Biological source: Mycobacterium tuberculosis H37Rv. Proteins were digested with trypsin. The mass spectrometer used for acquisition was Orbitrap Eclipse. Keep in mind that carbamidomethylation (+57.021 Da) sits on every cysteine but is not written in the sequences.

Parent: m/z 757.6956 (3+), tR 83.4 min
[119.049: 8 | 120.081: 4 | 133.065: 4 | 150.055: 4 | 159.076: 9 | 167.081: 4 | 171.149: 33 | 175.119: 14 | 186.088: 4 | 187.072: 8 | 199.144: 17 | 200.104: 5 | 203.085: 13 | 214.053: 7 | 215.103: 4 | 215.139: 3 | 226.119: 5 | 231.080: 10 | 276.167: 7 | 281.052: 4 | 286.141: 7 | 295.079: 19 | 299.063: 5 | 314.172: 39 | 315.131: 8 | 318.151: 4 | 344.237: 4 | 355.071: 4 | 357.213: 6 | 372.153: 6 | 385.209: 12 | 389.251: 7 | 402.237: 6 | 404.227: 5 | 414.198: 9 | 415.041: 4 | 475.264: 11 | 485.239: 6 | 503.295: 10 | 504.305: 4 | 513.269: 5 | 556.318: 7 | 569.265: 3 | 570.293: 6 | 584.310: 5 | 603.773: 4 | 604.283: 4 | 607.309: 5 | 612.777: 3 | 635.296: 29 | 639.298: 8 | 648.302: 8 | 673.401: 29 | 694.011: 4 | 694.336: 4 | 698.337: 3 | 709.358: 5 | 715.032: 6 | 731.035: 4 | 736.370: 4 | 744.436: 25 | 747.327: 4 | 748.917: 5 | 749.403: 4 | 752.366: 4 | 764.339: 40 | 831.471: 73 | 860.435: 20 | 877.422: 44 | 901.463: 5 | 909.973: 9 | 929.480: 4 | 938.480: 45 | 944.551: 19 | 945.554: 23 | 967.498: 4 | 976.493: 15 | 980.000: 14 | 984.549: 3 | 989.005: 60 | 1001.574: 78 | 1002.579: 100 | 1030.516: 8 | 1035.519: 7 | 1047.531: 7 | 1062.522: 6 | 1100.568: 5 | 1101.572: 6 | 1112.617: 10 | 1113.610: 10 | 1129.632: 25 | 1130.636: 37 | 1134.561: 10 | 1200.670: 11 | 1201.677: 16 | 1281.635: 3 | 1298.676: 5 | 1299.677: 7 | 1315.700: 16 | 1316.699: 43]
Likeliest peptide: M[Oxidation]M[Oxidation]TGVGRPQFSAVLECASAAR (confidence 99%)
Mods: oxidation on M1 and oxidation on M2 | Chemical formula: C93H155N29O31S3 | Monoisotopic mass: 2270.0606 Da | Mass error: +1.9 ppm | Matched intensity: 31% | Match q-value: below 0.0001 | Protein's organism: Mycobacterium tuberculosis | Neutral mass: 2270.065 Da
Fragment assignments: 120.081 is F immonium, 175.119 is y1, 231.080 is b2-CH4SO, 295.079 is b2, 318.151 is y6++, 404.227 is y4, 475.264 is y5, 569.265 is b10++, 603.773 is b11-H2O++, 612.777 is b11++, 635.296 is y6, 639.298 is b12-H2O++, 648.302 is b12++, 747.327 is b7-H2O, 764.339 is y7, 860.435 is y16++, 877.422 is y8, 901.463 is y17-NH3++, 909.973 is y17++, 929.480 is y18-H2O++, 938.480 is y18++, 976.493 is y9, 980.000 is y19-H2O++, 989.005 is y19++, 1047.531 is y10, 1062.522 is y20++, 1134.561 is y11, 1281.635 is y12
Apparently also in the isolation window: VVDAQGLSAGLNLTR, charge 2, m/z 757.42; its peaks: 199.144 is b2, 276.167 is y2, 314.172 is b3, 385.209 is b4, 389.251 is y3, 503.295 is y4, 513.269 is b5, 570.293 is b6, 673.401 is y6, 744.436 is y7, 831.471 is y8, 944.551 is y9, 1001.574 is y10, 1129.632 is y11, 1200.670 is y12, 1315.700 is y13